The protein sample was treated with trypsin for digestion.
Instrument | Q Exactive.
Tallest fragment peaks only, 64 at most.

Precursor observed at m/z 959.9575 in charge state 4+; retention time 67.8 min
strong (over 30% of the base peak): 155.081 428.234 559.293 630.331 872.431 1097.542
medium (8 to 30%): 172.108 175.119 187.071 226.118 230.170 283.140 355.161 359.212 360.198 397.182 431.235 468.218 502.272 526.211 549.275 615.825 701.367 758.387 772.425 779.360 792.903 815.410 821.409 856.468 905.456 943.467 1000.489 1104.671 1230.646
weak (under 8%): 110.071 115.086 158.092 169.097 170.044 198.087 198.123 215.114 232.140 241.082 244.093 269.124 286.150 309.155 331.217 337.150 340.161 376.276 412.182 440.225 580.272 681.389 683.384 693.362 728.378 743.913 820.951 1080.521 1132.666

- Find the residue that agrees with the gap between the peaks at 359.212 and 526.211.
  The interval measures 166.999 and matches serine (S) with phosphorylation, residue mass 166.998.

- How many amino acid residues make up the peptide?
  A total of 40 residues.

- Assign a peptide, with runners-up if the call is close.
  (tmt)-ES(ph)PRPLQLPGAEGPAISDGEEGGGEPGAGGGAAGAAGAGR, probability 99%

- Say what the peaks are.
  155.08 int. PG, 158.09 y1-NH3, 169.10 int. PA, 175.12 y1, 187.07 int. EG, 215.11 y2-NH3, 226.12 int. PGA, 230.17 intact tag, 232.14 y2, 244.09 int. EGG, 283.14 int. PGAG, 286.15 y3-NH3, 331.22 a1, 340.16 int. PGAGG, 355.16 int. PGAE, 359.21 b1, 360.20 y4, 397.18 int. PGAGGG, 412.18 int. PGAEG, 428.23 b2-H3PO4, 431.24 y5, 502.27 y6, 526.21 b2, 549.28 y15 2+, 559.29 y7, 615.83 b8 2+, 630.33 y8, 681.39 b4-H3PO4, 701.37 y9, 728.38 b11 2+, 743.91 b12-H3PO4 2+, 758.39 y10, 772.43 b13-H3PO4 2+, 779.36 b4, 792.90 b12 2+, 815.41 y11, 820.95 b14-H3PO4 2+, 821.41 b13 2+, 856.47 b15-H3PO4 2+, 872.43 y12, 905.46 b15 2+, 943.47 y13, 1000.49 y14, 1080.52 y15-NH3, 1097.54 y15, 1132.67 b8-H3PO4, 1230.65 b8

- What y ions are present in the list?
  y1, y2, y4, y5, y6, y7, y8, y9, y10, y11, y12, y13, y14 and y15.

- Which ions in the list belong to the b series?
  b1, b2, b4, b8, b11, b12, b13 and b15.

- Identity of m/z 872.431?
  What appears at m/z 872.431 is y12, namely the last 12 residues (GGGAAGAAGAGR), charge 1+.

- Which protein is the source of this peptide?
  La-related protein 1 (LARP1, Q6PKG0), residues 74 to 113.